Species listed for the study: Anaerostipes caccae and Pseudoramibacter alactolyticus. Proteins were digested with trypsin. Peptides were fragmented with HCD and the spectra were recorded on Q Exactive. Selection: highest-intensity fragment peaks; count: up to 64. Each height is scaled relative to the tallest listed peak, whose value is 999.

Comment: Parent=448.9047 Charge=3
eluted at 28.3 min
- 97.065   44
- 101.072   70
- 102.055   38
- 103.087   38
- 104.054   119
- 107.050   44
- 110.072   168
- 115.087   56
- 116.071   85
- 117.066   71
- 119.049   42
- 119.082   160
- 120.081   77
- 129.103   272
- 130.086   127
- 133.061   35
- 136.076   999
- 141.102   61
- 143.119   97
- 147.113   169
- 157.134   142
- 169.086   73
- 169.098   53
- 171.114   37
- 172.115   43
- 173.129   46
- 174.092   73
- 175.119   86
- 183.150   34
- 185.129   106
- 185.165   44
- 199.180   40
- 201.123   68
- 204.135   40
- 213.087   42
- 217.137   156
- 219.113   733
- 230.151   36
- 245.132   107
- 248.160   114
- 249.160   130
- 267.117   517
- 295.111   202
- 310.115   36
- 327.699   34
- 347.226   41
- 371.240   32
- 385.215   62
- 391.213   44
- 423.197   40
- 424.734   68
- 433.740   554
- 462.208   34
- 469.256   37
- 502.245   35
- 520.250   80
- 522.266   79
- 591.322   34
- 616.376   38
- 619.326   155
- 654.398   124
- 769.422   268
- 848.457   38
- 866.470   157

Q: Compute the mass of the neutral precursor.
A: It is 1343.692 Da, since (m/z − 1.00728) × 3 gives that value.

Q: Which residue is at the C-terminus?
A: K = lysine.

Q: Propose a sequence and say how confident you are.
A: YMLAPN(deam)GHLVTK, probability 0.99

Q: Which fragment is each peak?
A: 147.113 -> y_1 | 248.160 -> y_2 | 347.226 -> y_3 | 654.398 -> y_6 | 327.699 -> y_6 2+ | 769.422 -> y_7 | 385.215 -> y_7 2+ | 866.470 -> y_8 | 433.740 -> y_8 2+ | 469.256 -> y_9 2+ | 591.322 -> y_11 2+ | 295.111 -> b_2 | 129.103 -> y_1-H2O | 130.086 -> y_1-NH3 | 230.151 -> y_2-H2O | 116.071 -> y_2-NH3 2+ | 848.457 -> y_8-H2O | 424.734 -> y_8-H2O 2+ | 267.117 -> a_2 | 141.102 -> internal AP-CO | 157.134 -> internal LA-CO | 169.098 -> internal AP | 173.129 -> internal VT-CO | 185.129 -> internal LA | 201.123 -> internal VT | 213.087 -> internal PN(deam) | 217.137 -> internal ML-CO | 245.132 -> internal ML | 310.115 -> internal N(deam)GH | 423.197 -> internal N(deam)GHL | 520.250 -> internal PN(deam)GHL | 104.054 -> M immonium | 110.072 -> H immonium | 136.076 -> Y immonium

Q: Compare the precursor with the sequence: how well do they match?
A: Calculated m/z: 448.9042; error: +1.1 ppm.

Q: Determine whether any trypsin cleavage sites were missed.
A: No site was missed.

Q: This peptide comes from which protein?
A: Diaminopimelate decarboxylase (ANACAC_01983, B0MEI8, Anaerostipes caccae), residues 276 to 287.